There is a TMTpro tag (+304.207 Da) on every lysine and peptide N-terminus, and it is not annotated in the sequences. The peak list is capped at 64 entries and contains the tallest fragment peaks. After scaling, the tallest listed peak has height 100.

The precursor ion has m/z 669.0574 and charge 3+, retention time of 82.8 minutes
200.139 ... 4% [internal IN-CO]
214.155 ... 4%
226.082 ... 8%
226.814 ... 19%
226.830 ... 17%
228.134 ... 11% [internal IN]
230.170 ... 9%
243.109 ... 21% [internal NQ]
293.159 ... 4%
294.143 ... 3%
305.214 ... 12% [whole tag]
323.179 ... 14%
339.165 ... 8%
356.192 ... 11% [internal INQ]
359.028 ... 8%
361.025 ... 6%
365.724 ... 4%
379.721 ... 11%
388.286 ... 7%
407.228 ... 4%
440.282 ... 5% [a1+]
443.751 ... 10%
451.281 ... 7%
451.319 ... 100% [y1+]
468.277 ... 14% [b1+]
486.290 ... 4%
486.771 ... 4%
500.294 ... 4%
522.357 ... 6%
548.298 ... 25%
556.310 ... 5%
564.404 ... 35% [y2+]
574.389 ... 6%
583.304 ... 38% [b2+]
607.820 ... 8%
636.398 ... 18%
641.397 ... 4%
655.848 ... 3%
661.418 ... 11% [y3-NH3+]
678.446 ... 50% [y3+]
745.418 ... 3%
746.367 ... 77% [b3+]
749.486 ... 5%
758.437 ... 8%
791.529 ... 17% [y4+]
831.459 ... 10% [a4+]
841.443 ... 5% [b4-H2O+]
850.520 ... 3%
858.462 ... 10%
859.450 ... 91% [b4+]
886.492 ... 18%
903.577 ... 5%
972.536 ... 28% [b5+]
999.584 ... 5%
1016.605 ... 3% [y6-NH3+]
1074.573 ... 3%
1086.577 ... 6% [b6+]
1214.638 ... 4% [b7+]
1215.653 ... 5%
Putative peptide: YN[+0.9840]YLINQLNIK [99%]
Chemical formula: C81[13C]14H151N17[15N]4O25
Mass error: -1.9 ppm
Explained intensity: 65%
Bond coverage: 10 of 10
Observed mass: 2004.150 Da

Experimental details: Protease: trypsin. Acquired on Orbitrap Fusion Lumos.